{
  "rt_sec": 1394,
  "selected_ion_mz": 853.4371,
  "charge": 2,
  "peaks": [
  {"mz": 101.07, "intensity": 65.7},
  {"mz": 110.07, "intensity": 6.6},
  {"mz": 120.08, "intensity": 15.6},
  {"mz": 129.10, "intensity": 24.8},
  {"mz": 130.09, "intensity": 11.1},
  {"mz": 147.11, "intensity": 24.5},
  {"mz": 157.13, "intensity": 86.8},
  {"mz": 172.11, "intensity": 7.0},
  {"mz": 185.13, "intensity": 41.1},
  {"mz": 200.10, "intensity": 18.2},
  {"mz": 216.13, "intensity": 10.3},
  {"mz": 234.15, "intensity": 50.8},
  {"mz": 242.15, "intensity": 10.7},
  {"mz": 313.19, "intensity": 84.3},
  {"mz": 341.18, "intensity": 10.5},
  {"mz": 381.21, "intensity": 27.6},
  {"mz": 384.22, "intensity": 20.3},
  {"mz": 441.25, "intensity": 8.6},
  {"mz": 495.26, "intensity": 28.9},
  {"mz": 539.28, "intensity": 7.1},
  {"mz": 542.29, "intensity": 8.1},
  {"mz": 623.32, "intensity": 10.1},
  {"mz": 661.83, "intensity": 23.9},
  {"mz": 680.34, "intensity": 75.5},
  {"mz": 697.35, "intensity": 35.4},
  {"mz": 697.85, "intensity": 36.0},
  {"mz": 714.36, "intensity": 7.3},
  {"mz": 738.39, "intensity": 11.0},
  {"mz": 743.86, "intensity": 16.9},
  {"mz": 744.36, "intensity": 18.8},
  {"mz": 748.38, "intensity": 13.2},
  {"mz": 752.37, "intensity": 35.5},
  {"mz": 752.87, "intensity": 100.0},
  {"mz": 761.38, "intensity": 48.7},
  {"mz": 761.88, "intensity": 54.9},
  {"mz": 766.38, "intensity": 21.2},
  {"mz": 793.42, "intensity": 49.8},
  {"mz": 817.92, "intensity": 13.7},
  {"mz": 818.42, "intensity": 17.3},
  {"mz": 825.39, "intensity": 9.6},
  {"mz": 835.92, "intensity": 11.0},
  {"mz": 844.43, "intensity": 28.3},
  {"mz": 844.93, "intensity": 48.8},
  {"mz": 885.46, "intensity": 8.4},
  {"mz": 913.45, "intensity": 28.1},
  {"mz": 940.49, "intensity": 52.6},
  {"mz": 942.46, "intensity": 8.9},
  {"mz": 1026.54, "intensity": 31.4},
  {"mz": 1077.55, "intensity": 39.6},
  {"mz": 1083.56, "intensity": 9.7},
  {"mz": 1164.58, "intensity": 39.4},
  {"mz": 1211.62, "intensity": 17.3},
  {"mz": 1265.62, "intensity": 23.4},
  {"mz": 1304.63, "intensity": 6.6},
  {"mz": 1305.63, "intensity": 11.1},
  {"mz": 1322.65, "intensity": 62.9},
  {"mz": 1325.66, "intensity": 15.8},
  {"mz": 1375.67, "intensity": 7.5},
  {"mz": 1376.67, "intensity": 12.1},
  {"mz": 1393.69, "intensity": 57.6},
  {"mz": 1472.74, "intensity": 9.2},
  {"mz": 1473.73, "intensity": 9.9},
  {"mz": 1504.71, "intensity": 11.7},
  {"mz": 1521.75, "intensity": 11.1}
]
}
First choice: AIQAGTSHFLGQNFSK 99%
Modified residues: none | Precursor error: +0.7 ppm | Intensity explained: 95% | Cleavages seen: 15 of 15 | Protein's organism: Akkermansia muciniphila | Neutral mass: 1704.860 Da | Order not fixed by the main ion series: none
What each peak is:
m/z 147.11: y1
m/z 234.15: y2
m/z 381.21: y3
m/z 495.26: y4
m/z 623.32: y5
m/z 680.34: y6
m/z 793.42: y7
m/z 940.49: y8
m/z 1077.55: y9
m/z 539.28: y9++
m/z 1164.58: y10
m/z 1265.62: y11
m/z 1322.65: y12
m/z 661.83: y12++
m/z 1393.69: y13
m/z 697.35: y13++
m/z 1521.75: y14
m/z 761.38: y14++
m/z 817.92: y15++
m/z 185.13: b2
m/z 313.19: b3
m/z 384.22: b4
m/z 441.25: b5
m/z 542.29: b6
m/z 766.38: b8
m/z 913.45: b9
m/z 1026.54: b10
m/z 1083.56: b11
m/z 1211.62: b12
m/z 1325.66: b13
m/z 1472.74: b14
m/z 129.10: y1-H2O
m/z 130.09: y1-NH3
m/z 216.13: y2-H2O
m/z 1304.63: y12-H2O
m/z 1305.63: y12-NH3
m/z 1375.67: y13-H2O
m/z 1376.67: y13-NH3
m/z 1504.71: y14-NH3
m/z 752.37: y14-H2O++
m/z 752.87: y14-NH3++
m/z 748.38: b8-H2O
m/z 157.13: a2
m/z 738.39: a8
m/z 885.46: a9
m/z 844.43: prec-H2O++
m/z 844.93: prec-NH3++
m/z 172.11: internal QA-CO
m/z 200.10: internal QA
m/z 242.15: internal IQ
m/z 101.07: Imm-Q
m/z 110.07: Imm-H
m/z 120.08: Imm-F
m/z 697.85: y13++ isotope
m/z 761.88: y14++ isotope
m/z 818.42: y15++ isotope
m/z 1473.73: b14 isotope

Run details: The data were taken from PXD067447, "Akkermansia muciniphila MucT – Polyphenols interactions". The sample under study is from Akkermansia muciniphila ATCC BAA-835. The sample: strain: MucT (ATCC BAA-835); material: cells; medium: basal medium; treatment: vehicle control; time: 21 h. Protease for the digest: trypsin. The spectra come from Orbitrap Exploris 480, and fragmentation was by HCD.